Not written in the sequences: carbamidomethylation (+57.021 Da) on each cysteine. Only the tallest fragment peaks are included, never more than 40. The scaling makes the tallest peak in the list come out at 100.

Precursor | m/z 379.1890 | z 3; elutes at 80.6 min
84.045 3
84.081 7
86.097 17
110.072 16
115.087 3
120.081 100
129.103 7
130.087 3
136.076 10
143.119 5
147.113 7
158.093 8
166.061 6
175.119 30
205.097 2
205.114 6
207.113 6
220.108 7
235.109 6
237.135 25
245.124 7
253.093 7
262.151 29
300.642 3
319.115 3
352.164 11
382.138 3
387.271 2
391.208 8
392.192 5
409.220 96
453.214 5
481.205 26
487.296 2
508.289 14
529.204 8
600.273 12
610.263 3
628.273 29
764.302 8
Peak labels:
m/z 175.119: y1 +R
m/z 262.151: y2 +S
m/z 409.220: y3 +F
m/z 205.114: y3++
m/z 508.289: y4 +V
m/z 237.135: b2 +VH
m/z 352.164: b3 +D
m/z 481.205: b4 +E
m/z 628.273: b5 +F
m/z 158.093: y1-NH3
m/z 245.124: y2-NH3
m/z 391.208: y3-H2O
m/z 392.192: y3-NH3
m/z 610.263: b5-H2O
m/z 207.113: int FS-CO
m/z 235.109: int FS
m/z 253.093: int HD
m/z 382.138: int HDE
m/z 529.204: int HDEF
m/z 84.045: immonium E-H2O
m/z 110.072: immonium H
m/z 120.081: immonium F
Putative peptide: VHDEFVFSR (secure)
Modifications: none | Calculated monoisotopic mass: 1134.5458 Da | Error: -0.6 ppm | Backbone bonds with an ion: 7 of 8 | Measured neutral mass: 1134.545 Da | Order not fixed by the main ion series: V1-H2

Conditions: Conditions of this sample: organism: Helicobacter pylori. The digest was prepared with trypsin.